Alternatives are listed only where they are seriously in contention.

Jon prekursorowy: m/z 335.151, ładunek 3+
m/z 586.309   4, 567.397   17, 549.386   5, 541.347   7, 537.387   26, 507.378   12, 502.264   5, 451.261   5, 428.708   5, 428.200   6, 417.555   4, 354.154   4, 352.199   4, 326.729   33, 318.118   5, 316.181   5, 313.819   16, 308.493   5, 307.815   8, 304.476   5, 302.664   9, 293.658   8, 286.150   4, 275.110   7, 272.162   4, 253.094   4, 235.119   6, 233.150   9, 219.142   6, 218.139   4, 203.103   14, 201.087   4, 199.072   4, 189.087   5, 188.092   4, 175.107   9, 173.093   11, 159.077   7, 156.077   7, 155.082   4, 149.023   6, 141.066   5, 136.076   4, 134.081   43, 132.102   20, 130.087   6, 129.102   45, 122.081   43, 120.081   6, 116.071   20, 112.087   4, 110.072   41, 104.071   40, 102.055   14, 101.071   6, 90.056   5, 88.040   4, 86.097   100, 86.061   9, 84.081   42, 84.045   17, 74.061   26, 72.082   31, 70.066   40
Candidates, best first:
* M(ox)DHPHHTL: 85%
PTMs: oxidation on M1
Bonds covered: 4 of 7
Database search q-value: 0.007
From protein: Serine-protein kinase ATM (ATM, Q13315)
Protein positions: 2550-2557
Neutral mass: 1002.431 Da
Peak annotations:
132.102,y1
233.150,y2
302.664,y5^2
428.708,y7^2
352.199,y3-H2O
586.309,y5-H2O
293.658,y5-H2O^2
199.072,b2-CH4SO
313.819,precursor-CH4SO^3
70.066,immonium P
74.061,immonium T
86.097,immonium L/I
88.040,immonium D
110.072,immonium H

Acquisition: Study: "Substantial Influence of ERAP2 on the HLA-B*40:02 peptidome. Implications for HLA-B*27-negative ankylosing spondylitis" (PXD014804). The analysed material came from Homo sapiens. The study asks how the aminopeptidase ERAP2 shapes the peptide repertoire presented by HLA-B*40:02, an MHC class I allele linked to ankylosing spondylitis. HLA-B*40:02-bound peptides from wild-type and CRISPR ERAP2-knockout C1R-B*40:02 transfectant cells were compared by label-free quantitative LC-MS/MS, with three independent preparations per cell line. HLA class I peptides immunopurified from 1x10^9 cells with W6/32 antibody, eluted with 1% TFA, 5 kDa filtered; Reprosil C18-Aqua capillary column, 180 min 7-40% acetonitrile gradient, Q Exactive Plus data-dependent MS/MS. Prep note: protease digestion skipped. Precursors were fragmented using HCD.